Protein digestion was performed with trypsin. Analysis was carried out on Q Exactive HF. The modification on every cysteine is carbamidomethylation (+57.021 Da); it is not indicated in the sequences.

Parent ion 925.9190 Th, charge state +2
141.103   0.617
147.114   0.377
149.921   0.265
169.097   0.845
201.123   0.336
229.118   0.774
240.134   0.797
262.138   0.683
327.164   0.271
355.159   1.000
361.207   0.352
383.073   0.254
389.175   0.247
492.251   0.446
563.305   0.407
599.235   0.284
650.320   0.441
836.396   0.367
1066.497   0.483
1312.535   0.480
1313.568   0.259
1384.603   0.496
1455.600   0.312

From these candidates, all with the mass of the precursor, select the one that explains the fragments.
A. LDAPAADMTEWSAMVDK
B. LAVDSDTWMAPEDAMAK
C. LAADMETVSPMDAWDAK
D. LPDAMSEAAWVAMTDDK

Answer: A

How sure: 0.99
Peak identities:
355.159 → DAPA internal
169.097 → AP internal
240.134 → APA internal
229.118 → b_2
262.138 → y_2
141.103 → AP-CO internal
1066.497 → y_9
1312.535 → y_11
492.251 → y_4
650.320 → y_6
147.114 → y_1
836.396 → y_7
361.207 → y_3
201.123 → a_2